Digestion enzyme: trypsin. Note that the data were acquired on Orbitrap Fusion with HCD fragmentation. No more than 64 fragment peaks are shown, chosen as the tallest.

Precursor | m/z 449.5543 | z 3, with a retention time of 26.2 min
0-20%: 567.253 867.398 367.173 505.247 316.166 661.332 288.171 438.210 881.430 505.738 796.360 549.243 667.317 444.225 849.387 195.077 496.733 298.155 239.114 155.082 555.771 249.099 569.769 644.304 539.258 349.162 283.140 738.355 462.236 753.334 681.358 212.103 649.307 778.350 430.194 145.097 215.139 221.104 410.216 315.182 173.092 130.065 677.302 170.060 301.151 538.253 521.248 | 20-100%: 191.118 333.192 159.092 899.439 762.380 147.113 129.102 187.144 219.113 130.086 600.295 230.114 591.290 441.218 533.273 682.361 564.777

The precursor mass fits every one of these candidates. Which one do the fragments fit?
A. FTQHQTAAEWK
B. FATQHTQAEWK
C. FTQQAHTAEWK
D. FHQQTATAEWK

FATQHTQAEWK, choice B. The b and y ion matches total 5 for A, 10 for B, 6 for C and 5 for D.

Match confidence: 0.99
Assigned peaks:
129.102: y1-H2O
130.086: y1-NH3
145.097: int AT-CO
147.113: y1
155.082: int AT-H2O
159.092: immonium W
173.092: int AT
191.118: a2
212.103: int TQ-H2O
219.113: b2
221.104: int HT-H2O
230.114: int TQ
239.114: int HT
283.140: int ATQ-H2O
301.151: int ATQ
315.182: y2-H2O
316.166: y2-NH3
333.192: y2
349.162: int TQH-H2O
367.173: int TQH
430.194: int TQAE
438.210: int ATQH
441.218: y7-H2O++
444.225: y3-H2O
462.236: y3
505.247: y8-H2O++
505.738: y8-NH3++
533.273: y4
555.771: y9-H2O++
564.777: y9++
591.290: y10-H2O++
600.295: y10++
644.304: y5-NH3
661.332: y5
762.380: y6
881.430: y7-H2O
899.439: y7